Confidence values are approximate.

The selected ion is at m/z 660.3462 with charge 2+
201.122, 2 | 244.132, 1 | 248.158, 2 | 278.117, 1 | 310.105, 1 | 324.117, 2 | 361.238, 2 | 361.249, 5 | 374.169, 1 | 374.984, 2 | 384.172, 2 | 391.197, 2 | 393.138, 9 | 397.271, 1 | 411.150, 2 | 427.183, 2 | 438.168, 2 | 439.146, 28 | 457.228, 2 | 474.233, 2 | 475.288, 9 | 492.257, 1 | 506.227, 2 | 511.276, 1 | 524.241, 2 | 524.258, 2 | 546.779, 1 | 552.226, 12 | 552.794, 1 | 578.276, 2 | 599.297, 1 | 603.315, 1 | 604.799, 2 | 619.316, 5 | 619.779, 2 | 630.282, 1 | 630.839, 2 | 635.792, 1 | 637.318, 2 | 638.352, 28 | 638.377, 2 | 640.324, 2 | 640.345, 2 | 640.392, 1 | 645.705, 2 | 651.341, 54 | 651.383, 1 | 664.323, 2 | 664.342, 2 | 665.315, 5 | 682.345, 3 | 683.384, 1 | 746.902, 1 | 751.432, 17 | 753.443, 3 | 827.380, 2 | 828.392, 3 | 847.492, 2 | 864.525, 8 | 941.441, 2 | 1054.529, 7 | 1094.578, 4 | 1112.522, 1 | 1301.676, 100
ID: QPDDLIYNITK
Estimated confidence: firm, 99%
Also possible: none
Backbone bonds with an ion: 7 of 10
Protein: 31 kDa immunogenic protein (bcsP31, P0A3T3)
Residues: 270-280
Neutral mass: 1318.678 Da
Marked peaks: 248.158 y2+; 324.117 b3-NH3+; 361.249 y3+; 391.197 IYN internal; 438.168 b4-H2O+; 439.146 b4-NH3+; 457.228 DDLI internal; 475.288 y4+; 552.226 b5-NH3+; 638.352 y5+; 651.341 prec-H2O++; 664.323 b6-H2O+; 665.315 b6-NH3+; 682.345 b6+; 751.432 y6+; 827.380 b7-H2O+; 828.392 b7-NH3+; 847.492 y7-NH3+; 864.525 y7+; 941.441 b8-H2O+; 1054.529 b9-H2O+; 1094.578 y9+

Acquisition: organism=Brucella abortus. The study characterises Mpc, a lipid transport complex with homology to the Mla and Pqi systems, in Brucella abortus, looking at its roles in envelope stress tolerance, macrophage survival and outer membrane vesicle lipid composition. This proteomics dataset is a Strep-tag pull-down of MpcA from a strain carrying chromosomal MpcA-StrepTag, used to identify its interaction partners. The sample: material: cell lysate; extract: Strep-tag affinity pull-down of MpcA (MagStrep XT beads). Digestion protease: trypsin. Data were collected on timsTOF Pro.